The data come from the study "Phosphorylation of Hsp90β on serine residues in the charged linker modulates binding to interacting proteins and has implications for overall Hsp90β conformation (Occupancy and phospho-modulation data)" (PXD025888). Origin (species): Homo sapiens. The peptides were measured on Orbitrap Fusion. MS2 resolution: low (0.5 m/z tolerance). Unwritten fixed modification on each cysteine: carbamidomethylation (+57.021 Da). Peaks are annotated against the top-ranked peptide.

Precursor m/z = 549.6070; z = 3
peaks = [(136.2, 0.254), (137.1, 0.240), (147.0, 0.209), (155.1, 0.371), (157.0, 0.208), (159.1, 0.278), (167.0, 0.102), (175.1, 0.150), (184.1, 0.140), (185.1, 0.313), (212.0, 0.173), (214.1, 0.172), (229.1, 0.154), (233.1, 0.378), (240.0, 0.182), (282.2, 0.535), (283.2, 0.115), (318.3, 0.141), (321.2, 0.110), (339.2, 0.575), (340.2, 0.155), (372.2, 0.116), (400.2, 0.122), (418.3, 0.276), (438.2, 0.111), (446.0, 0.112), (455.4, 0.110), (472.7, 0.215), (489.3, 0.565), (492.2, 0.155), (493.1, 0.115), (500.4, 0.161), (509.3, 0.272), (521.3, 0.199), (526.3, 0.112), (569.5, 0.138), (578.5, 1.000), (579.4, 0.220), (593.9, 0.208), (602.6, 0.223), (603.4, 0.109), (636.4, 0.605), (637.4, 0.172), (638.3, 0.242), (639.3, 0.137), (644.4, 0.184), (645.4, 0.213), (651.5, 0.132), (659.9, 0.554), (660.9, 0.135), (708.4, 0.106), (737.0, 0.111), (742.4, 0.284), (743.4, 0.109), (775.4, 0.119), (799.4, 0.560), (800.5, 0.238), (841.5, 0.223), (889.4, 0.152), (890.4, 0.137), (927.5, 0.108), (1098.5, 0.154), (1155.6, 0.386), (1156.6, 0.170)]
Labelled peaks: y1 185.1; y2 282.2; y3 418.3; y4 489.3; y5 636.4; y6 799.4; y7 927.5; y9++ 521.3; y10 1098.5; y11 1155.6; y11++ 578.5; y12++ 659.9; y13++ 708.4; y14++ 737.0; b2 175.1; b5 492.2; b2-H2O 157.0; b3-H2O 214.1; a2 147.0; y6++ or y3-H2O 400.2; y5 isotope 637.4; y6 isotope 800.5; y11 isotope 1156.6
Peptide: SSGPYGGGGQYFAK(+8)PR(+10) - almost certain
PTMs: a heavy SILAC label on K14 and a heavy SILAC label on R16 | Elemental formula: C61[13C]12H105N15[15N]6O22 | Calculated mass: 1645.7968 Da | Bond coverage: 13 of 15 | Observed mass: 1645.799 Da